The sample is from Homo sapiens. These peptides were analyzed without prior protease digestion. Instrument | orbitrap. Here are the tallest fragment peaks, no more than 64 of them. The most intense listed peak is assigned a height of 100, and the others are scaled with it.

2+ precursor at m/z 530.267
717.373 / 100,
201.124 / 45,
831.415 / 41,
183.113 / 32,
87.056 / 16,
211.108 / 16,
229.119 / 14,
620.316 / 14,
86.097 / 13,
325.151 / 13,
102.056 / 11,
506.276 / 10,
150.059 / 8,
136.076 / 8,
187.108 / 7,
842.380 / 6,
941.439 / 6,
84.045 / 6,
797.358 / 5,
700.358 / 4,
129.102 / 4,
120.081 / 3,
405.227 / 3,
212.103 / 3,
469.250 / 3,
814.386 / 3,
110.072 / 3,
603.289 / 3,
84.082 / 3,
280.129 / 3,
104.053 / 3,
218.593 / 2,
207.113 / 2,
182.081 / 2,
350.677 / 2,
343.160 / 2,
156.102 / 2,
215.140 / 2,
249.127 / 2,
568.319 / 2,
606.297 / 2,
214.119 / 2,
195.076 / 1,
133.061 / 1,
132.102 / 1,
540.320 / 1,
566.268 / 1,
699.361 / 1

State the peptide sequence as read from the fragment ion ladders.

The 2+ precursor at m/z 530.267 corresponds to a neutral mass of 1058.519 Da.

Here is the y series, read from the C-terminus and starting from water plus a proton (19.018):
y1 150.059: +131.041 = M
y2 249.127: +99.068 = V
y3 405.227: +156.100 = R
y4 506.276: +101.049 = T
y5 620.316: +114.040 = N
y6 717.373: +97.057 = P
y7 831.415: +114.042 = N
Remainder from the last y ion to MH+: 228.11 = a gap that may be D + L/I, or E + V, or M + P (this step gives no order)

Starting from a proton (1.007), the b series reads from the N-terminus:
b2 229.119: +228.112 = a gap that may be D + L/I, or E + V, or M + P (this step gives no order)
b3 343.160: +114.041 = N

From these steps alone: <gap 228.112>NPNTRVM.

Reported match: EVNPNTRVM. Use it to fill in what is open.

EV accounts for the 228.112 gap (calc. 228.111).
The whole peptide comes to 1058.518 Da, against 1058.519 measured.

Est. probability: 99%
Assignments:
m/z 150.059: y1+
m/z 249.127: y2+
m/z 405.227: y3+
m/z 506.276: y4+
m/z 620.316: y5+
m/z 717.373: y6+
m/z 831.415: y7+
m/z 229.119: b2+
m/z 343.160: b3+
m/z 603.289: y5-NH3+
m/z 699.361: y6-H2O+
m/z 350.677: y6-NH3++
m/z 814.386: y7-NH3+
m/z 211.108: b2-H2O+
m/z 325.151: b3-H2O+
m/z 102.056: a1+
m/z 201.124: a2+
m/z 212.103: internal-NP
m/z 214.119: internal-VN
m/z 469.250: internal-PNTR
m/z 568.319: internal-PNTRV
m/z 84.045: Imm-E-H2O
m/z 87.056: Imm-N
m/z 104.053: Imm-M